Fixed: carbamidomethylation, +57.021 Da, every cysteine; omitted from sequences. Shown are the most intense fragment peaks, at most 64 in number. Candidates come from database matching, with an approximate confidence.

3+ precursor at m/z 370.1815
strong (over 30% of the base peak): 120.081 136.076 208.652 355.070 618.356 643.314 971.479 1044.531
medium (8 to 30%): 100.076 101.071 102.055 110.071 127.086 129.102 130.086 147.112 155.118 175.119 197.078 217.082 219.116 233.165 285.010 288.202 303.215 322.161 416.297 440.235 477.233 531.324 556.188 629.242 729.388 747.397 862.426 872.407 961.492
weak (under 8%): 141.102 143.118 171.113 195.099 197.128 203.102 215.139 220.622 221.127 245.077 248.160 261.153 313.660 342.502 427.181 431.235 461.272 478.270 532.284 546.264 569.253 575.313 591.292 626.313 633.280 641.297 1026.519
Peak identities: y1 = 147.112; y2 = 303.215; y3 = 416.297; y3²⁺ = 208.652; y4 = 531.324; y5 = 618.356; y6 = 747.397; y7 = 862.426; y8 = 961.492; y1-H2O = 129.102; y1-NH3 = 130.086; y6-H2O = 729.388; b4-CH4SO = 427.181; b6-CH4SO = 629.242; a2 = 219.116; imm E = 102.055
Potential peptides: {"M[Oxidation]VDESDLRK": "99%"}
Calculated mass: 1107.5230 Da | Error: -0.3 ppm | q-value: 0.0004 | Observed mass: 1107.523 Da | Order taken from the database: none

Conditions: The biological material was derived from Nicotiana benthamiana. Protein digestion was performed with trypsin. These are deconvoluted peaks, so an ion of higher charge, the precursor included, can appear at its 1+ m/z.